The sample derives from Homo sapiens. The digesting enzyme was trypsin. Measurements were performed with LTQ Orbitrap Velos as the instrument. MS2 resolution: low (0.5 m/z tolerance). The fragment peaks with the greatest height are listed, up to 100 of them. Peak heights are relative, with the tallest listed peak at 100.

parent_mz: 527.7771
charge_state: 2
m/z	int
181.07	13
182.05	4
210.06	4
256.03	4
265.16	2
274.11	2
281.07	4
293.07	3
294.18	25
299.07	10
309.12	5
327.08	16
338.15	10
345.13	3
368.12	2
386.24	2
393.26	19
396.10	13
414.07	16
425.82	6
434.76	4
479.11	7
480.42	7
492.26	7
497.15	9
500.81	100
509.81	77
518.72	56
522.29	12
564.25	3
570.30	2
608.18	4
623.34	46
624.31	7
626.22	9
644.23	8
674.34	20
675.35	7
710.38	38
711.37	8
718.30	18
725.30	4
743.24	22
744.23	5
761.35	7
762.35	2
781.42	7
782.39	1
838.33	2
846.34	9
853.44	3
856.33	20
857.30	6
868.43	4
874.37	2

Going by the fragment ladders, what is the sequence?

Precursor (2+) at m/z 527.7771: neutral mass 1053.540 Da.

Reading from the C-terminal end, the y series starts at water plus a proton (19.018):
y ion 181.07: +162.05 = residues left unassigned
y ion 294.18: +113.11 = L/I
y ion 393.26: +99.08 = V
y ion 522.29: +129.03 = E
y ion 623.34: +101.05 = T
y ion 710.38: +87.04 = S
y ion 781.42: +71.04 = A
y ion 868.43: +87.01 = S
Last y ion to whole peptide (MH+): 186.12 = a gap (could be W, or A + D, or E + G, or S + V, in either order)

In the b series, reading runs from the N-terminus and begins at a proton (1.007):
b ion 274.11: +273.10 = a gap (could be C(+57.02) + L/I, or S + W, in either order)
b ion 345.13: +71.02 = A
b ion 761.35: +416.22 = residues left unassigned
b ion 874.37: +113.02 = L/I
Last b -> MH+ - H2O (whole peptide): 162.17 = residues left unassigned

These singly charged ions give only part of the sequence: {186.12}SASTEVL{162.05}. Any L could be I.

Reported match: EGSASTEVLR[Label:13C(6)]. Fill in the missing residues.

Gap 186.12 -> EG (186.064)
Gap 162.05 -> R[Label:13C(6)] (162.121)
Its calculated mass is 1053.540 Da, and the precursor gives 1053.540.

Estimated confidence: confident
Ions assigned:
ion	m/z
y1	181.07
b3-H2O	256.03
b3	274.11
y2	294.18
b4-H2O	327.08
b4	345.13
y3	393.26
b5-H2O	414.07
y8²⁺	434.76
prec-H2O²⁺	518.72
y4	522.29
y5	623.34
y5+i	624.31
b7-H2O	644.23
y6	710.38
y6+i	711.37
b8-H2O	743.24
b8-H2O+i	744.23
b8	761.35
b8+i	762.35
y7	781.42
y7+i	782.39
a9	846.34
b9-H2O	856.33
b9-H2O+i	857.30
y8	868.43
b9	874.37